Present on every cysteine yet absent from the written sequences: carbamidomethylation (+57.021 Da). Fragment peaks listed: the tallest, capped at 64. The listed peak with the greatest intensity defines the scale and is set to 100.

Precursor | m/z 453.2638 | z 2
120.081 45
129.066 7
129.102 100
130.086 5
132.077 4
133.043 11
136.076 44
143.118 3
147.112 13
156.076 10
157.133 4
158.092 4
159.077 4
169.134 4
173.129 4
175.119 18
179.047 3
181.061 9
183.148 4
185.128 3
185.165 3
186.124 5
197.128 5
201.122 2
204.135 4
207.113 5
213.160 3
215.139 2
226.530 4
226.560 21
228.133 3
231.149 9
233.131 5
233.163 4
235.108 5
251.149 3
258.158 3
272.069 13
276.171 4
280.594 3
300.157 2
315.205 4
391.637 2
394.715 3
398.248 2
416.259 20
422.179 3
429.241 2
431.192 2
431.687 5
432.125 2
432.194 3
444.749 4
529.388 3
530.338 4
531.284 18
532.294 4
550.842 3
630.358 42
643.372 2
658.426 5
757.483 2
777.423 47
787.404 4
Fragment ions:
175.12	y1
416.26	y4
531.28	y5
630.36	y6
777.42	y7
276.17	b2
158.09	y1-NH3
398.25	y4-H2O
258.16	b2-H2O
444.75	p-NH3++
300.16	int(DAL)
120.08	immonium F
What it could be:
- KFVDALGR, 99%
Molecular formula: C41H68N12O11 | Monoisotopic mass: 904.5131 Da | Explained intensity: 35% | Bond coverage: 5 of 7 | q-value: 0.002 | Protein: Sugar phosphatase of HAD superfamily (Ferpe_0294, H9UA92) | Residues: 49-56 | Species: Fervidobacterium pennivorans | Measured neutral mass: 904.513 Da

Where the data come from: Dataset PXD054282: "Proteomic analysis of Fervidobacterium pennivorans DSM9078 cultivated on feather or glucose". The sample was obtained from Fervidobacterium pennivorans DSM 9078. Recorded for this sample: strain: DSM 9078; genome: CP003260. Digestion enzyme: trypsin. MS/MS acquired on Orbitrap Exploris 480.